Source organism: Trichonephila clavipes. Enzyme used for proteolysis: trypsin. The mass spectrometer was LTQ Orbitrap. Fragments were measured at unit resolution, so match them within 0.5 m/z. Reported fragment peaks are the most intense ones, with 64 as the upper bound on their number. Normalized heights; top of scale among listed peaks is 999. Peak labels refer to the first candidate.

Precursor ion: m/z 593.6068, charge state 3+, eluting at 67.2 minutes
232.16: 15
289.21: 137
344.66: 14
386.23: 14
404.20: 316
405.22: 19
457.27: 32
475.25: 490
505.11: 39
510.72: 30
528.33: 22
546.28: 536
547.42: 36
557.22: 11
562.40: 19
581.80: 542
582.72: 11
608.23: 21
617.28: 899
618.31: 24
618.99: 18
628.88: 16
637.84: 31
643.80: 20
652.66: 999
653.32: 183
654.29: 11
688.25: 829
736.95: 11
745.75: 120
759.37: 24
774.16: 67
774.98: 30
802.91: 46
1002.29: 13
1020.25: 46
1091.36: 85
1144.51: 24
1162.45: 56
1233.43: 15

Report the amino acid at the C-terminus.
Arginine (R)

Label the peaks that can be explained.
232.16 -> y2 +GR; 289.21 -> y3 +G; 404.20 -> y4 +D; 475.25 -> y5 +A; 546.28 -> y6 +A; 617.28 -> y7 +A; 759.37 -> y9 +AA; 637.84 -> y16²⁺; 505.11 -> b6; 510.72 -> b13²⁺; 1091.36 -> b14 +A; 1162.45 -> b15 +A; 581.80 -> b15²⁺; 1233.43 -> b16 +A; 652.66 -> b17²⁺ +A; 745.75 -> b19²⁺ +AD; 802.91 -> b21²⁺ +GG; 457.27 -> y5-H2O; 528.33 -> y6-H2O; 1144.51 -> b15-H2O; 608.23 -> b16-H2O²⁺; 643.80 -> b17-H2O²⁺; 688.25 -> y8 or b18²⁺; 405.22 -> y4+i; 547.42 -> y6+i; 618.31 -> y7+i

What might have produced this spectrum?
GGYGGLGGGSDAAAAAAADGGR
Conf.: confident

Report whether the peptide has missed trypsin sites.
It has none.

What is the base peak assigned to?
Ion b17²⁺ is the peak at m/z 652.66: the first 17 residues (GGYGGLGGGSDAAAAAA), charge 2+.

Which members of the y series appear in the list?
y2, y3, y4, y5, y6, y7, y9 and y16.

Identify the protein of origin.
Major ampullate spidroin 3B variant 1 (MaSp3B1, A0A8X6WL15), residues 541 to 562 (shared; other genes: 1).